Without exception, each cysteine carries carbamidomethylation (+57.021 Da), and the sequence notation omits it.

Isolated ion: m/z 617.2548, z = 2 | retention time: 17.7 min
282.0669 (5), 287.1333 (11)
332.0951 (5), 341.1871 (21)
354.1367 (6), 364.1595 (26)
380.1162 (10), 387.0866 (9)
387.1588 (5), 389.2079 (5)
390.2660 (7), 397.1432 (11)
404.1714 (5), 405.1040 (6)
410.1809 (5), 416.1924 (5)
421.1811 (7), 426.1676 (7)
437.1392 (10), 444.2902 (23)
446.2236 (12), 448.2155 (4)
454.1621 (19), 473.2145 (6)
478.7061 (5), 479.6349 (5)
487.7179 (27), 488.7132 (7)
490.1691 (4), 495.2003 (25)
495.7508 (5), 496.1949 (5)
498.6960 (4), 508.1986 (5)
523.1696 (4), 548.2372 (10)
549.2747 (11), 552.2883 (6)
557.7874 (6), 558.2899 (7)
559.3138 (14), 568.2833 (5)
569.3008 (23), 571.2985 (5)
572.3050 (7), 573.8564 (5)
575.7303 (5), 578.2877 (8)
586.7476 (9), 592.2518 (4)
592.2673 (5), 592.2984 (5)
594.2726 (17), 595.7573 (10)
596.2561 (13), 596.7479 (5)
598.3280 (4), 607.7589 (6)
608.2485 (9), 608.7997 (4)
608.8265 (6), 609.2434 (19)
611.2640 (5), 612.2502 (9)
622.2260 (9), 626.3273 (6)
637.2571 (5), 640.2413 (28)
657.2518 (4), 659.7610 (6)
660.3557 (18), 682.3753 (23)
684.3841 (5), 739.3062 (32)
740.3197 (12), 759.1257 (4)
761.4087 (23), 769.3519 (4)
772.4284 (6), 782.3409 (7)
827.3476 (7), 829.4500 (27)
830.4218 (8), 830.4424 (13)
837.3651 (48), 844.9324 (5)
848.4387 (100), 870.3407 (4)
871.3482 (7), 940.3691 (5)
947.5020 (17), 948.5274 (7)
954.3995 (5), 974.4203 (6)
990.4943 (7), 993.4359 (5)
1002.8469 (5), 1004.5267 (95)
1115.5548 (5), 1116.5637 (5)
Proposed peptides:
1. (carb)-SEHGWVMCGK - good
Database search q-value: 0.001; Observed mass: 1232.495 Da
Marked peaks: 364.16 -> y3; 397.14 -> b3; 426.17 -> a4; 454.16 -> b4; 487.72 -> y8++; 495.20 -> y4; 594.27 -> y5; 608.25 -> precursor-H2O++; 612.25 -> a5; 622.23 -> b5-H2O; 640.24 -> b5; 739.31 -> b6; 837.37 -> y7; 870.34 -> b7; 974.42 -> y8

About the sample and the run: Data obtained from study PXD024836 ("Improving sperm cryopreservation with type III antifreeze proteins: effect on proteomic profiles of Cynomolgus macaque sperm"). Sample conditions: organism: Macaca fascicularis; material: sperm. Digested with trypsin. The data come from timsTOF Pro.